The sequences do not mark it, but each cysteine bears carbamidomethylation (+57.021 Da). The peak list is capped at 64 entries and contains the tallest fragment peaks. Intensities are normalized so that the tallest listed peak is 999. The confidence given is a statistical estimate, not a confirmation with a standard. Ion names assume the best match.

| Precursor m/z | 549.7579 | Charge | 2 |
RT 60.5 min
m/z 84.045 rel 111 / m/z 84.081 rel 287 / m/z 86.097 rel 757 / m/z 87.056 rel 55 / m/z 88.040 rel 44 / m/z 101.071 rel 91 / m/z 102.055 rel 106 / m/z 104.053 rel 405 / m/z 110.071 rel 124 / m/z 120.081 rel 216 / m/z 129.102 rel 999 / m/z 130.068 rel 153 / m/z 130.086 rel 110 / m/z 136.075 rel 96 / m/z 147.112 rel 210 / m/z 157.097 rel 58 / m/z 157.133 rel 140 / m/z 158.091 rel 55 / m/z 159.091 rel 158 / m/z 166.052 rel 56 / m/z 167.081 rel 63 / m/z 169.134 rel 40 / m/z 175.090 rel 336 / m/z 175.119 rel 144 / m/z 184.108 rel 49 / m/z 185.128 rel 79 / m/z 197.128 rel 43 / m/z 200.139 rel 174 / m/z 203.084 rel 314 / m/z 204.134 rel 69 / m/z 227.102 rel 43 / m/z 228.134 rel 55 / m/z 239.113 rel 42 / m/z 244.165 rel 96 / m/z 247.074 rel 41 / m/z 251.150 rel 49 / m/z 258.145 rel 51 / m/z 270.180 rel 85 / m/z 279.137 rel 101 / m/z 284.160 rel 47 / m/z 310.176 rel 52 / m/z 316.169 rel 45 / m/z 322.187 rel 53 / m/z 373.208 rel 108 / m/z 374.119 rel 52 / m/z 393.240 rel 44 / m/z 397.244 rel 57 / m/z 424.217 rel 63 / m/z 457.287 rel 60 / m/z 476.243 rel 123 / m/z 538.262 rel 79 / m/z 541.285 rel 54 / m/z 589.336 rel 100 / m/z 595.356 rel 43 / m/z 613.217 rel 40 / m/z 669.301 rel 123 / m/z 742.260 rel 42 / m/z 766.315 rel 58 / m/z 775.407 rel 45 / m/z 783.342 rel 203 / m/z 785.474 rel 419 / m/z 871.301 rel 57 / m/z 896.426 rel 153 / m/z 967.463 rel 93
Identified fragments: 147.11 -> y1, 310.18 -> y2, 424.22 -> y3, 538.26 -> y4, 669.30 -> y5, 783.34 -> y6, 896.43 -> y7, 967.46 -> y8, 203.08 -> b2, 316.17 -> b3, 129.10 -> y1-H2O, 130.09 -> y1-NH3, 766.32 -> y6-NH3, 175.09 -> a2, 84.08 -> immonium K-NH3, 86.10 -> immonium L/I, 87.06 -> immonium N, 104.05 -> immonium M, 136.08 -> immonium Y
Best candidate: MALNMNNYK
Assignment confidence: 99%
Formula: C46H75N13O14S2
Calculated mass: 1097.4998 Da
Precursor mass error: +1.3 ppm
Explained intensity: 53%
Bonds covered: 8 of 8
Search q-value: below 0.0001
Protein: LIM zinc-binding domain-containing Nebulette (Nebl, Q9DC07)
Measured neutral mass: 1097.501 Da
Residues the ladder does not order: none
Probably mixed in: HGSSEDEEWLTAER/3 at m/z 549.24, with 175.12 -> y1, 476.24 -> y4, 613.22 -> b6, 742.26 -> b7, 775.41 -> y6, 871.30 -> b8

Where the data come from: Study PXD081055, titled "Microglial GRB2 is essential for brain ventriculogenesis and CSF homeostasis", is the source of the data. organism=Mus musculus. The digestion used trypsin. Acquisition details: instrument Q Exactive Plus, fragmentation HCD.